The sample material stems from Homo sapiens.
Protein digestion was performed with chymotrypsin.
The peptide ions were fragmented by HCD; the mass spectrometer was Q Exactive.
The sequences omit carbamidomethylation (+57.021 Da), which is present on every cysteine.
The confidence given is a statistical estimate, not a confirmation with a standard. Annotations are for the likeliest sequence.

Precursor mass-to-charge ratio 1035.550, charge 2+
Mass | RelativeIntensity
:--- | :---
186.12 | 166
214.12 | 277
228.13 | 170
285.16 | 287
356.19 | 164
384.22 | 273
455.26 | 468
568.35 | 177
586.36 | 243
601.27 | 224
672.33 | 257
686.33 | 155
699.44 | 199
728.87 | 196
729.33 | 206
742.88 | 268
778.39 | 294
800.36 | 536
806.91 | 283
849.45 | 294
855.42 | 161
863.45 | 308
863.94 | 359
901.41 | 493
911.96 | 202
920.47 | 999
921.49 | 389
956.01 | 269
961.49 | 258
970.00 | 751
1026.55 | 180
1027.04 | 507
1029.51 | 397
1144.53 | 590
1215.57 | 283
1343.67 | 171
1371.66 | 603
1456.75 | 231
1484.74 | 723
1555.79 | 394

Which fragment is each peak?
920.47: b18++; 970.00: b19++; 1484.74: b14; 1371.66: b13; 1144.53: b10; 800.36: b7; 1027.04: precursor-NH3++; 901.41: b8; 1029.51: b9; 1555.79: b15; 863.94: b17++ M+1; 863.45: b17++; 778.39: b15++; 285.16: internal GLN; 806.91: b16++; 1215.57: b11; 214.12: internal NV; 384.22: internal GLNV; 742.88: b14++; 961.49: b19-NH3++; 586.36: y6; 1456.75: a14; 601.27: b5; 911.96: b18-NH3++; 699.44: y7; 1026.55: precursor-H2O++; 1343.67: a13; 228.13: internal LN; 186.12: internal NV-CO; 356.19: internal AGLN; 686.33: b13++

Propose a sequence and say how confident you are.
1. NDSQRQATKDAGVIAGLNVL (confidence 0.99)

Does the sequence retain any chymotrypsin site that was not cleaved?
Yes: after L17 (1 in all).

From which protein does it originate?
Heat shock 70 kDa protein 1-like (HSPA1L, P34931), residues 153 to 172 (shared; other genes: 1).

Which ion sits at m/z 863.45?
The m/z 863.45 peak is b17++, meaning the first 17 residues (NDSQRQATKDAGVIAGL), charge 2+.